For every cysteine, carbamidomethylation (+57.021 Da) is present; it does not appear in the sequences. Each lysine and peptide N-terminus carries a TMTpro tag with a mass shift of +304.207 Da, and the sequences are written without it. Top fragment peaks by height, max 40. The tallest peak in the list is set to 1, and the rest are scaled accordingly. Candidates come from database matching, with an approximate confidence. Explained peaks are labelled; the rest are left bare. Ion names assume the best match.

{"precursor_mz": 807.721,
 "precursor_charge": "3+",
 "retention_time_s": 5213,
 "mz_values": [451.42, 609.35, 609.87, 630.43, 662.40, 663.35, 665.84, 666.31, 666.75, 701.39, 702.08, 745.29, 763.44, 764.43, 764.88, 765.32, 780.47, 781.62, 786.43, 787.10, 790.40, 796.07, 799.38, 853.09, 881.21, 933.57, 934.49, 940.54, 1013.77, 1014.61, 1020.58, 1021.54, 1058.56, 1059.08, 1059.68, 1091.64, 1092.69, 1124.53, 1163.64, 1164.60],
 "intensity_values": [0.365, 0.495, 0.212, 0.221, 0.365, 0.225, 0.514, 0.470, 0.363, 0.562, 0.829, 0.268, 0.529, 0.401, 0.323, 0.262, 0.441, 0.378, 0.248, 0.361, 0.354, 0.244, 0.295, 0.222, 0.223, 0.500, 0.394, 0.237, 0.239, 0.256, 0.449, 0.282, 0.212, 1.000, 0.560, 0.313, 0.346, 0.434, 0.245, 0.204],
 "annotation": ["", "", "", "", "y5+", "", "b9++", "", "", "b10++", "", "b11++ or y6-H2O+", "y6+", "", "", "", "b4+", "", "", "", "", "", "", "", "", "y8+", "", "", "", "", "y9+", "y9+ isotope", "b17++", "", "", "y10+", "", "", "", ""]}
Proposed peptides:
- N[Deamidated]CTVYCGGIASGLTDQLMR: 0.85
Theoretical neutral mass: 2420.1459 Da; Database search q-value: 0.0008; Protein's organism: Homo sapiens; Measured neutral mass: 2420.141 Da; Order not shown by the fragments: N1-V4, Y5-I9, G12-L13, D15-L17, M18-R19

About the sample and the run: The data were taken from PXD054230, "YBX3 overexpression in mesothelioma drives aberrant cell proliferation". Sample organism: Homo sapiens. Recorded for this sample: material: cultured cells; extract: OOPS interface (RNA-bound proteins); mixed conditions: mesothelioma patient-derived cell lines 7T, 8T, 13T and healthy primary control cells. Digest: trypsin. Note that the data were acquired on Orbitrap Fusion Lumos with CID fragmentation. Low-resolution MS/MS; allow 0.5 m/z on fragment masses.